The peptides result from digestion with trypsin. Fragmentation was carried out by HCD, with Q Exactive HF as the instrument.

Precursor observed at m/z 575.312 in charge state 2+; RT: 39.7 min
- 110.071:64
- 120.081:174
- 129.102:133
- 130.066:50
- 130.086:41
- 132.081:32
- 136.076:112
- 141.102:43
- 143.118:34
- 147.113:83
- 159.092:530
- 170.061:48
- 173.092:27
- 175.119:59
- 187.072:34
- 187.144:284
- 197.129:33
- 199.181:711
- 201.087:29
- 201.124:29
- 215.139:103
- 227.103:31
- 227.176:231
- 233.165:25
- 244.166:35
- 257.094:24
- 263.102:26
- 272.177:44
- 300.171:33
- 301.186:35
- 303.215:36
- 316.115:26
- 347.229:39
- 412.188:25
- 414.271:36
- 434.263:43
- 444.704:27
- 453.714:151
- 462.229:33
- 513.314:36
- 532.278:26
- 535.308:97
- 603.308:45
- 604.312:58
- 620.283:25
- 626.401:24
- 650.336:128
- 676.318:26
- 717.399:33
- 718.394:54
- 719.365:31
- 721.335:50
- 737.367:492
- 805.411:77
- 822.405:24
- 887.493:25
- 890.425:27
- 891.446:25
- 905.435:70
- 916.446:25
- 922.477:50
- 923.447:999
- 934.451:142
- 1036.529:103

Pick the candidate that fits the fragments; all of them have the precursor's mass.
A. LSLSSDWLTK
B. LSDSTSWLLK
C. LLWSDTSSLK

C, that is, LLWSDTSSLK. Matched b and y ions by option: 4 for A, 4 for B and 11 for C.

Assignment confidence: 99%
Assigned peaks:
m/z 147.113: y1
m/z 347.229: y3
m/z 434.263: y4
m/z 535.308: y5
m/z 650.336: y6
m/z 737.367: y7
m/z 923.447: y8
m/z 462.229: y8 2+
m/z 1036.529: y9
m/z 227.176: b2
m/z 890.425: b8
m/z 129.102: y1-H2O
m/z 130.086: y1-NH3
m/z 905.435: y8-H2O
m/z 453.714: y8-NH3 2+
m/z 199.181: a2
m/z 201.124: internal SL
m/z 272.177: internal LW-CO
m/z 300.171: internal LW
m/z 159.092: W immonium